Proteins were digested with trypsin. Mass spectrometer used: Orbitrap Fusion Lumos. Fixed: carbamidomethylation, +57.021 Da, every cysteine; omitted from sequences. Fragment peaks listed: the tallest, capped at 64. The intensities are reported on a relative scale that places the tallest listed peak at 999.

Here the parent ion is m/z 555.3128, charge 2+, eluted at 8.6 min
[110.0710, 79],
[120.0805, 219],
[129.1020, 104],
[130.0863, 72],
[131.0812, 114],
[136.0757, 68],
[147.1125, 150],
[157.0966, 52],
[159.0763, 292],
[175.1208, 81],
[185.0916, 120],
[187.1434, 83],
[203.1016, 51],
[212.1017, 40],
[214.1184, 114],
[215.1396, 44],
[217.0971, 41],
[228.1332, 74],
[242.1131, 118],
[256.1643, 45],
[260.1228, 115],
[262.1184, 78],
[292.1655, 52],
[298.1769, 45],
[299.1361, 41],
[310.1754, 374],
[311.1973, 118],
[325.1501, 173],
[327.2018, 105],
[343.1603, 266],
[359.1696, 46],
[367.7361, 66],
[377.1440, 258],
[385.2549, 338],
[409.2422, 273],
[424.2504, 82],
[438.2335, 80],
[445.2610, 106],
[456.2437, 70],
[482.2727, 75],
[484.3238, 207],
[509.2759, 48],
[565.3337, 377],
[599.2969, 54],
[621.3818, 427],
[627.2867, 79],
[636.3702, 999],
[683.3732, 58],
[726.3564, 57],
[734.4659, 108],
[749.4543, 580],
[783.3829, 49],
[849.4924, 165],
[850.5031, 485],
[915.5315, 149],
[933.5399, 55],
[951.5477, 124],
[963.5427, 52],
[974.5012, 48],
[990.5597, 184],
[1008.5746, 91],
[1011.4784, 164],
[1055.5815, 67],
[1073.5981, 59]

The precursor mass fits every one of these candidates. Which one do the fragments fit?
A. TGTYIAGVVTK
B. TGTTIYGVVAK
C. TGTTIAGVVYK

C. Counting the matched b and y ions gives 6 for A, 8 for B and 11 for C.

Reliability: high, 99%
Assignments: y1-H2O = 129.10; y1-NH3 = 130.09; a2 = 131.08; immonium Y = 136.08; y1 = 147.11; internal-GV = 157.10; b2 = 159.08; internal-TT-H2O = 185.09; internal-TI-CO = 187.14; internal-TT = 203.10; internal-TI = 215.14; internal-AGV = 228.13; b3-H2O = 242.11; internal-GVV = 256.16; b3 = 260.12; y2-H2O = 292.17; y2 = 310.18; internal-AGVV = 327.20; b4-H2O = 343.16; y3 = 409.24; b5-H2O = 456.24; y5 = 565.33; y6 = 636.37; b8-H2O = 683.37; y7 = 749.45; y8 = 850.50; y9-H2O = 933.54; y9 = 951.55; y10-H2O = 990.56; y10 = 1008.57